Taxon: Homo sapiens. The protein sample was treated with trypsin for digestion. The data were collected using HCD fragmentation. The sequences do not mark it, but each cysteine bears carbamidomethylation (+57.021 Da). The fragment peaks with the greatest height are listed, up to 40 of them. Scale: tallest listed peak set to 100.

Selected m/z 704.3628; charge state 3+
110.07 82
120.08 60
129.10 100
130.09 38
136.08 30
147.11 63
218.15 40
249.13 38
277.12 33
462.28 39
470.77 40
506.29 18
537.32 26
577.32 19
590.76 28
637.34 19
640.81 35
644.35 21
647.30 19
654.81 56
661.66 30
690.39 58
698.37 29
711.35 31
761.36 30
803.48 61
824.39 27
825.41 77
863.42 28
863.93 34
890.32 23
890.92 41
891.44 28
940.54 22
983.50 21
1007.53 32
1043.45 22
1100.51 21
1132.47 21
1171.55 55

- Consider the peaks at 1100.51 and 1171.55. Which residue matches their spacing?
  Between the peaks lies a gap of 71.04, matching alanine (A), for which the residue mass is 71.04.

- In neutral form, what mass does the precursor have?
  2110.067 Da, i.e. (m/z − 1.00728) × 3.

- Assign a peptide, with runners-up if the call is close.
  {"KTGVHDADFEAHIIDMLAK": "99%"}

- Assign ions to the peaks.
  y1 147.11, y2 218.15, y4 462.28, y6 690.39, y7 803.48, y8 940.54, y8(2+) 470.77, y9(2+) 506.29, y11(2+) 644.35, y15(2+) 863.42, y18(3+) 661.66, b8 824.39, b10 1100.51, b11 1171.55, b12(2+) 654.81, b13(2+) 711.35, b15(2+) 825.41, b16(2+) 890.92, y1-18 129.10, y1-17 130.09, precursor-18(3+) 698.37, internal FE-28 249.13, internal FE 277.12, Imm-H 110.07, Imm-F 120.08, y15(2+) 13C 863.93